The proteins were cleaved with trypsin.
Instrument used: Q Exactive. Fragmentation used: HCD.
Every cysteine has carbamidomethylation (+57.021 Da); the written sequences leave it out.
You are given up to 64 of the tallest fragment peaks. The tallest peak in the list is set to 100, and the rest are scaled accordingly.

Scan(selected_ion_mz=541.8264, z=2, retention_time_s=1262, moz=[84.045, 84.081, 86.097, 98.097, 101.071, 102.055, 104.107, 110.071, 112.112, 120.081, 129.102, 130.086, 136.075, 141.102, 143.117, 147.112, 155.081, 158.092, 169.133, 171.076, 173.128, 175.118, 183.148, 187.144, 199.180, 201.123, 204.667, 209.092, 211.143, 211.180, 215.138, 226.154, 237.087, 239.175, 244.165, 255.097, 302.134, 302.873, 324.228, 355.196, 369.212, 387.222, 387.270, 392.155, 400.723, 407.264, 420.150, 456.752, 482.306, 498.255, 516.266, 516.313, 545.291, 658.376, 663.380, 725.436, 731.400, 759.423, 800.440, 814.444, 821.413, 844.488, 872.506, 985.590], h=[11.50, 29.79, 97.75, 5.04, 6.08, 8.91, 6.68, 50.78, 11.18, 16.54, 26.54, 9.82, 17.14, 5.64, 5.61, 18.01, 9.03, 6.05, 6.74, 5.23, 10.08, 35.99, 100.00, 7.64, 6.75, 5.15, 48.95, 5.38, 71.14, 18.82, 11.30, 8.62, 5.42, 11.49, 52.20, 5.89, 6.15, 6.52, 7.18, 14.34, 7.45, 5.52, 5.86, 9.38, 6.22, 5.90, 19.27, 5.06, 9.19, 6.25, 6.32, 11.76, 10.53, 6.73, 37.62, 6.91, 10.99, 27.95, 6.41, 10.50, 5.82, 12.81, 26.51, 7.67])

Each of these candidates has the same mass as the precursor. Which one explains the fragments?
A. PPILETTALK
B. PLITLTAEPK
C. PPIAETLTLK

B

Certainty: 99%
Fragment ions: a2 at 183.15, immonium L/I at 86.10, b2 at 211.14, y2 at 244.17, immonium K-NH3 at 84.08, y7 at 759.42, y1-H2O at 129.10, y8 at 872.51, y1 at 147.11, y3-H2O at 355.20, immonium E-H2O at 84.05, internal IT at 215.14, y5 at 545.29, y1-NH3 at 130.09, immonium E at 102.06, y2-H2O at 226.15, y9 at 985.59, internal IT-CO at 187.14, b3 at 324.23, y6 at 658.38, internal TAE at 302.13, b4-H2O at 407.26, internal TLTA at 387.22